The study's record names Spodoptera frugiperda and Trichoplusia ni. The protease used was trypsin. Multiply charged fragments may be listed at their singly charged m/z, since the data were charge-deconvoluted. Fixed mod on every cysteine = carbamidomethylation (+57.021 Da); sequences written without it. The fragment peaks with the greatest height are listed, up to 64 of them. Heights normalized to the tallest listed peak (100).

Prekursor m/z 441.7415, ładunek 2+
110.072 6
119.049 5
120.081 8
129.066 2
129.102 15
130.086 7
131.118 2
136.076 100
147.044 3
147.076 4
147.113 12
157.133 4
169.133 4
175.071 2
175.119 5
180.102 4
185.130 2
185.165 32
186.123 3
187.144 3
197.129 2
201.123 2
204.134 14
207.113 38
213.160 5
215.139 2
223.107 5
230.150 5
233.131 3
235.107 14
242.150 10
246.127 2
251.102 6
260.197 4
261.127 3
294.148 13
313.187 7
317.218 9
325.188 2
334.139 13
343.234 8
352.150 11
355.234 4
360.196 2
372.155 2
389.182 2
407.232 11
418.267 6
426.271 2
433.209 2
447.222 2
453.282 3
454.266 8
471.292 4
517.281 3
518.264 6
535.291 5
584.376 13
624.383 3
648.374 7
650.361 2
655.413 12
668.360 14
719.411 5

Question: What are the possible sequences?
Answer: YAIQLM[Oxidation]K
Match probability: 85%
Could also be: YAIQIM[Oxidation]K [15%]
Mass alone cannot separate the I and L versions.

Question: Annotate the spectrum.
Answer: 129.102 (y1-H2O), 130.086 (y1-NH3), 136.076 (imm. Y), 147.113 (y1), 157.133 (int. AI-CO), 185.130 (int. AI), 207.113 (a2), 230.150 (y2-CH4SO), 233.131 (int. LM[Oxidation]-CO), 235.107 (b2), 242.150 (int. IQ), 261.127 (int. LM[Oxidation]), 294.148 (y2), 313.187 (int. AIQ), 343.234 (y3-CH4SO), 355.234 (int. IQL), 389.182 (int. QLM[Oxidation]), 407.232 (y3), 426.271 (int. AIQL), 471.292 (y4-CH4SO), 517.281 (y4-H2O), 518.264 (y4-NH3), 535.291 (y4), 584.376 (y5-CH4SO), 648.374 (y5), 655.413 (y6-CH4SO), 719.411 (y6)

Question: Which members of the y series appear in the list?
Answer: y1, y2, y3, y4, y5 and y6.

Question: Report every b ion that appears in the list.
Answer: b2.

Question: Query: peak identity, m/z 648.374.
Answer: That peak, m/z 648.374, is y5: the last 5 residues (IQLMK), charge 1+.